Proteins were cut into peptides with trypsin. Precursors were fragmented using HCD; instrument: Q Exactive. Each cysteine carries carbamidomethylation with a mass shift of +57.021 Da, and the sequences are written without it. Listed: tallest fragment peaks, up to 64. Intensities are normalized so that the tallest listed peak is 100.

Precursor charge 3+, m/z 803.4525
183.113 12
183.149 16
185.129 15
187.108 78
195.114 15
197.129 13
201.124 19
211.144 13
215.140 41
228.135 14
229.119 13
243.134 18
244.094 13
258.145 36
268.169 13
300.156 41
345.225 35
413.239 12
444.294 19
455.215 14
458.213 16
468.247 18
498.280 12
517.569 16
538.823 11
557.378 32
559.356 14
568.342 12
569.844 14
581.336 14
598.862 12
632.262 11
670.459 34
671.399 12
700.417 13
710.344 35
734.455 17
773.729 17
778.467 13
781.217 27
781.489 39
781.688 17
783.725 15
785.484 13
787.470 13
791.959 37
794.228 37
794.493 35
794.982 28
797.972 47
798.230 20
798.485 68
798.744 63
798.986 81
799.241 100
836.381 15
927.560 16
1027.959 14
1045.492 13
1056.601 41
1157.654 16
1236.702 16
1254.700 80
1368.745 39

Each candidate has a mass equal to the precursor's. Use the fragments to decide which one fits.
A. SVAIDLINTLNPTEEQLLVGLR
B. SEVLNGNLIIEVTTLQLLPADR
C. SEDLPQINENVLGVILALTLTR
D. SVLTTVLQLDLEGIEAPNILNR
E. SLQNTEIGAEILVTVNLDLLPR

SVAIDLINTLNPTEEQLLVGLR, candidate A. Matched fragment ions of the b and y series: 12 for A, 0 for B, 0 for C, 1 for D and 2 for E.

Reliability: high, 99%
Annotated peaks: 345.225 = y3, 444.294 = y4, 557.378 = y5, 670.459 = y6, 927.560 = y8, 1056.601 = y9, 1157.654 = y10, 1254.700 = y11, 1368.745 = y12, 791.959 = y14^2, 187.108 = b2, 258.145 = b3, 781.489 = y7-17, 1236.702 = y11-18, 468.247 = b5-18, 581.336 = b6-18, 300.156 = int(AID), 413.239 = int(AIDL)